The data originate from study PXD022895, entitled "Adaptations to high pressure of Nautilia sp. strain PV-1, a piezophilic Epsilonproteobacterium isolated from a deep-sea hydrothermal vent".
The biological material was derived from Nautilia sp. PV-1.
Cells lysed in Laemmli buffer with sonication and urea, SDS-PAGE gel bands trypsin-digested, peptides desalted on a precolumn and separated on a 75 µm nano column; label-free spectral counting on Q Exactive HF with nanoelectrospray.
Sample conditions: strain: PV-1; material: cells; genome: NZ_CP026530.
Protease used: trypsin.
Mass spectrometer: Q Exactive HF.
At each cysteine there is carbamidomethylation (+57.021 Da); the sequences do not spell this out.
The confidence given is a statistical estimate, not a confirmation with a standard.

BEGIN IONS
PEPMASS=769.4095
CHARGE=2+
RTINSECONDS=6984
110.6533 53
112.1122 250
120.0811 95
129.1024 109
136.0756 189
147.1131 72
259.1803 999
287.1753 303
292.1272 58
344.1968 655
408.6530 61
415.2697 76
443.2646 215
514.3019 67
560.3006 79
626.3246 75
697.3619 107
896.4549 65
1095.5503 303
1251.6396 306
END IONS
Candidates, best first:
1) (+26)-FLGVAQQAHEGNLK 90%
Modifications: an acetaldehyde adduct on the N-terminus
Calculated monoisotopic mass: 1536.8049 Da
Error: -0.3 ppm
Matched intensity: 85%
Backbone bonds with an ion: 8 of 13
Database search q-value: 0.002
From protein: N-terminal methylation (NAMH_1133, B9LA71)
Precursor neutral mass: 1536.804 Da
Peak annotations: a(2) 259.18, b(3) 344.20, y(12) 1251.64, b(2) 287.18, y(10) 1095.55, b(4) 443.26, y(1)-H2O 129.10, y(6) 697.36, immonium F 120.08, y(5) 560.30, a(4) 415.27, y(12)++ 626.32, y(1) 147.11, b(5) 514.30, y(8) 896.45